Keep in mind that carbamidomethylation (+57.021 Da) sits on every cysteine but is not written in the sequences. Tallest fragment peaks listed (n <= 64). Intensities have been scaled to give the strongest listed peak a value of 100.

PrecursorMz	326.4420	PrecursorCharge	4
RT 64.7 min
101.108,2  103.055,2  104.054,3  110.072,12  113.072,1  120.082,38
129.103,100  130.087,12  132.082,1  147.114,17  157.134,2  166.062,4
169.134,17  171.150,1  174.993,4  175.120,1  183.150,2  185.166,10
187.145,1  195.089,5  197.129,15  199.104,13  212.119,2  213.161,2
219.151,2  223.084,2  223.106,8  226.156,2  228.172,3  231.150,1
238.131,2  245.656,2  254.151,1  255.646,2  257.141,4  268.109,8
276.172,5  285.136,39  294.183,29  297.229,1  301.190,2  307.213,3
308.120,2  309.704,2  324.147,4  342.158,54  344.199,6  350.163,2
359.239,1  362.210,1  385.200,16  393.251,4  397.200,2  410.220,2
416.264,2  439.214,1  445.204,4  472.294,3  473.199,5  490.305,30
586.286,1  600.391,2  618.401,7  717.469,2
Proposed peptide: FHGMLVKPVFK (prob. 0.99)
Protein match: Het1p (HET1, A0A1D8PPA5) | Residues: 133-143 | Taxon: Candida albicans | Measured neutral mass: 1301.739 Da
What each peak is: [(147.114, "y1+"), (294.183, "y2+"), (393.251, "y3+"), (197.129, "y3++"), (490.305, "y4+"), (245.656, "y4++"), (618.401, "y5+"), (309.704, "y5++"), (717.469, "y6+"), (359.239, "y6++"), (285.136, "b2+"), (342.158, "b3+"), (473.199, "b4+"), (586.286, "b5+"), (129.103, "y1-H2O+"), (130.087, "y1-NH3+"), (276.172, "y2-H2O+"), (472.294, "y4-H2O+"), (301.190, "y5-NH3++"), (324.147, "b3-H2O+"), (257.141, "a2+"), (445.204, "a4+"), (185.166, "int(LV-CO)"), (195.089, "int(HG)"), (213.161, "int(LV)"), (226.156, "int(KP)"), (228.172, "int(VK)"), (344.199, "int(PVF)"), (439.214, "int(HGML)"), (101.108, "imm K"), (104.054, "imm M"), (110.072, "imm H"), (120.082, "imm F")]

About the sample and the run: Origin (species): Candida albicans. Sample conditions: material: isolated mitochondria; extract: FASP trypsin digest. The proteins underwent trypsin digestion. The peptide ions were fragmented by HCD; the mass spectrometer was LTQ Orbitrap Elite.